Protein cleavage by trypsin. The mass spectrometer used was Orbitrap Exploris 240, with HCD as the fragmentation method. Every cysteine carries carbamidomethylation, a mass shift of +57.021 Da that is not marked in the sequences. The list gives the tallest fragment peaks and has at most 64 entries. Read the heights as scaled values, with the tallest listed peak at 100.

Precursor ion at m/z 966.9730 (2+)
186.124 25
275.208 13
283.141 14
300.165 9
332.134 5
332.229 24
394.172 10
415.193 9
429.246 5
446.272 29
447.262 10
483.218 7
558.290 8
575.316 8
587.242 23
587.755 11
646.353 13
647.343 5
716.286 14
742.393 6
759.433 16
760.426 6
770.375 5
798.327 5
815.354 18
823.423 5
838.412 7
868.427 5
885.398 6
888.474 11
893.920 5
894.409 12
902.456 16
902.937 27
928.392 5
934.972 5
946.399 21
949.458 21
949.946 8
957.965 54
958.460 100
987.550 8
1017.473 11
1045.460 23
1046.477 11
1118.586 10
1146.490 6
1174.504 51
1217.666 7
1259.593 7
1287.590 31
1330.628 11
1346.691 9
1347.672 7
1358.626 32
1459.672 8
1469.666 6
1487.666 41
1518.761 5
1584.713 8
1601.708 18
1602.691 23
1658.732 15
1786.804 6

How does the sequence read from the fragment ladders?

Since the precursor at m/z 966.9730 has charge 2+, its neutral mass is 1931.931 Da.

From a start of water plus a proton (19.018), the y ions read from the C-terminal end:
y2 275.208: +256.190 = a mass that would fit K + K
y3 332.229: +57.021 = G
y4 446.272: +114.043 = N
y5 575.316: +129.044 = E
y6 646.353: +71.037 = A
y7 759.433: +113.080 = L/I
y8 888.474: +129.041 = E
y9 987.550: +99.076 = V
y10 1118.586: +131.036 = M
y11 1217.666: +99.080 = V
y12 1346.691: +129.025 = E
The whole peptide (MH+) lies 586.25 above the last y ion, matching a stretch of undetermined residues

b series (read from the N-terminus; start 1.007, a proton):
b? 415.193: +414.186 = a stretch of undetermined residues
b? 587.242: +172.049 = possibly D + G (order not shown)
b? 716.286: +129.044 = E
b? 815.354: +99.068 = V
b? 946.399: +131.045 = M
b? 1045.460: +99.061 = V
b? 1174.504: +129.044 = E
b? 1287.590: +113.086 = L/I
b? 1358.626: +71.036 = A
b? 1487.666: +129.040 = E
b? 1601.708: +114.042 = N
b? 1658.732: +57.024 = G
End of the b ladder to MH+ - H2O: 256.20 = a mass that would fit K + K

Combined: <414.186><172.049>EVMVELAENG<256.190>. These steps give only the mass of each gap. I and L are not distinguished.

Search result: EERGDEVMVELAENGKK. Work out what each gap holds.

EER accounts for the 414.186 gap (calc. 414.186).
GD accounts for the 172.049 gap (calc. 172.048).
KK accounts for the 256.190 gap (calc. 256.190).
Its calculated mass is 1931.926 Da, and the precursor gives 1931.931.

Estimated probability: 99%
Assignments: 275.208 = y2; 332.229 = y3; 446.272 = y4; 575.316 = y5; 646.353 = y6; 759.433 = y7; 888.474 = y8; 987.550 = y9; 1118.586 = y10; 1217.666 = y11; 1346.691 = y12; 1518.761 = y14; 902.456 = y16^2; 415.193 = b3; 587.242 = b5; 716.286 = b6; 815.354 = b7; 946.399 = b8; 1045.460 = b9; 1174.504 = b10; 587.755 = b10^2; 1287.590 = b11; 1358.626 = b12; 1487.666 = b13; 1601.708 = b14; 1658.732 = b15; 893.920 = b16^2; 429.246 = y4-NH3; 558.290 = y5-NH3; 798.327 = b7-NH3; 928.392 = b8-H2O; 1469.666 = b13-H2O; 885.398 = b16-NH3^2; 1017.473 = a9; 1259.593 = a11; 1330.628 = a12; 1459.672 = a13; 957.965 = prec-H2O^2; 958.460 = prec-NH3^2; 186.124 = int. GK; 300.165 = int. NGK